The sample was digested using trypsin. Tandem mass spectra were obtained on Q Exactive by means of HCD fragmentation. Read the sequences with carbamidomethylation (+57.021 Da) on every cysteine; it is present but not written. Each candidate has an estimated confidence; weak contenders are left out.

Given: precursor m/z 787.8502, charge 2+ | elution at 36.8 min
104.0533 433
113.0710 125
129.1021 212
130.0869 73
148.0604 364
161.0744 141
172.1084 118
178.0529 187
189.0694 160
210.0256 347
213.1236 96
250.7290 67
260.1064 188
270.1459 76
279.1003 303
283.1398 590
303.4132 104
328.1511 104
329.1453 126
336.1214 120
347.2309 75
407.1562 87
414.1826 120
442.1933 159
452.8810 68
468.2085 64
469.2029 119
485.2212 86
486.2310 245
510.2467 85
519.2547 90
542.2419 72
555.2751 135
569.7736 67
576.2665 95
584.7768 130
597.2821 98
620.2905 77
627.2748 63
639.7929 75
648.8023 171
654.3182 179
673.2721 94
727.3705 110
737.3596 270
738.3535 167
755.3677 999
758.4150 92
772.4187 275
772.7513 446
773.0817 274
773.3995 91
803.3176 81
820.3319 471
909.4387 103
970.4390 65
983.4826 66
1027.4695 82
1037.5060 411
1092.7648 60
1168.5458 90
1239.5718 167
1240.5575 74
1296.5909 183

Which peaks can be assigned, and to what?
ion	m/z
y(1)	148.0604
y(2)	279.1003
y(3)	336.1214
y(4)	407.1562
y(8)	820.3319
b(5)	486.2310
b(7)	654.3182
b(8)	755.3677
b(10)	909.4387
b(11)	1037.5060
b(11)++	519.2547
b(12)	1168.5458
b(12)++	584.7768
b(13)	1239.5718
b(13)++	620.2905
b(14)	1296.5909
b(14)++	648.8023
b(5)-NH3	469.2029
b(8)-H2O	737.3596
b(11)-H2O++	510.2467
b(12)-NH3++	576.2665
b(14)-H2O++	639.7929
a(8)	727.3705
internal GM-CO	161.0744
internal GM	189.0694
internal QM	260.1064
internal PAT	270.1459
internal PGQ	283.1398
internal PGQM	414.1826
internal PGQMAG	542.2419
imm(M)	104.0533

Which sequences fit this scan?
KGGNEPATPGQMAGME (firm)

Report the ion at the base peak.
Identity of m/z 755.3677: b(8) - the first 8 residues (KGGNEPAT), charge 1+.

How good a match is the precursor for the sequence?
Since the calculated m/z is 787.8505, the error works out to -0.4 ppm.

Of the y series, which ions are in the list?
y1, y2, y3, y4 and y8.